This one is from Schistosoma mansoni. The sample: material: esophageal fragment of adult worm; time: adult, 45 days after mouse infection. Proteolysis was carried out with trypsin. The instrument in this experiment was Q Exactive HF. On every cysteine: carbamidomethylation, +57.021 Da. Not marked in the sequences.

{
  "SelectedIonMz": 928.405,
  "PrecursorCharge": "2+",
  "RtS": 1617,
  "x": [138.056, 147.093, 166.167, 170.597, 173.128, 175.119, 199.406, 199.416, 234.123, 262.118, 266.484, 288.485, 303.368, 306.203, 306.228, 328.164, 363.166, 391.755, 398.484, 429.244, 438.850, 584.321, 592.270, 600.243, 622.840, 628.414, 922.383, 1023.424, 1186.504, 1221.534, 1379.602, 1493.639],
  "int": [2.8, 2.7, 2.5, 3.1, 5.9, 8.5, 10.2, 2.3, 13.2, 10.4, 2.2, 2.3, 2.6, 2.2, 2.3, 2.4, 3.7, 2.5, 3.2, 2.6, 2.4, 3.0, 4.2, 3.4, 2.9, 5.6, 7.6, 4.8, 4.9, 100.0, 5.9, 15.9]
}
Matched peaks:
175.119  y1
592.270  y5
922.383  y8
1023.424  y9
1221.534  y11
1379.602  y13
1493.639  y15
262.118  b2
363.166  b3
234.123  a2
Peptide call: NFTGGGTPTTSNEESSNR
Match probability: 90%
Modified residues: none; Monoisotopic mass: 1854.7980 Da; Bond coverage: 8 of 17; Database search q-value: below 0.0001; Organism: Schistosoma mansoni; Order not shown by the fragments: N1-F2, G6-T7, P8-T9, S11-E13, E14-N17